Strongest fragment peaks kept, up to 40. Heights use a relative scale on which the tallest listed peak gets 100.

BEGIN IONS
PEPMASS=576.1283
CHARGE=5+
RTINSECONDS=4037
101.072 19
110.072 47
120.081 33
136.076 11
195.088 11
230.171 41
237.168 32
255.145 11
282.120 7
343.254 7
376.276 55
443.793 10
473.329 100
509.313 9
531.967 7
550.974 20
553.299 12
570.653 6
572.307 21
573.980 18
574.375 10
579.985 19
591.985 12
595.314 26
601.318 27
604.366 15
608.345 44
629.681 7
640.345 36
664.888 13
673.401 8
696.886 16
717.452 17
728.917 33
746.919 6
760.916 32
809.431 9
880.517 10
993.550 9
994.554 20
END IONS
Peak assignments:
y1	376.276
y2	473.329
y2^2	237.168
y3	574.375
b1	343.254
b4^2	443.793
b5^2	509.313
b7^2	640.345
b8^2	696.886
b9^2	760.916
b10^3	553.299
b11^3	572.307
b12^3	601.318
int HG	195.088
int HGS	282.120
immonium Q	101.072
immonium H	110.072
immonium F	120.081
intact tag	230.171
Peptide: (+229.16)-LK(+229.16)GEMM(+15.99)DLQHGSLFLQTPK(+229.16)
ID confidence: 90%
Runners-up: (+229.16)-LK(+229.16)GEM(+15.99)MDLQHGSLFLQTPK(+229.16) (10%)
Too few site-determining ions to place the modification firmly.
Molecular formula: C120[13C]12H217N28[15N]3O35S2
Calculated mass: 2875.5908 Da
Precursor mass error: +5.0 ppm
Matched intensity: 62%
Cleavages seen: 12 of 18
From protein: L-lactate dehydrogenase B chain (Ldhb, P16125)
Location: 59-77
Species: Mus musculus
Measured neutral mass: 2875.605 Da
Probably mixed in: (+229.16)-IFNLYPR (2+, m/z 576.34): b3 604.366, b4 717.452, y6 809.431, b5 880.517

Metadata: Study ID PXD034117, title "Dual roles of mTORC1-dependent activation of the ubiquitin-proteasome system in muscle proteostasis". Material from Mus musculus was analysed. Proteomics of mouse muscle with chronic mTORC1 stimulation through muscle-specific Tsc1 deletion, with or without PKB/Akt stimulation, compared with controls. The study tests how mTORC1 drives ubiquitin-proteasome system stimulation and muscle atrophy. The proteins were cleaved with trypsin. Run on Q Exactive HF.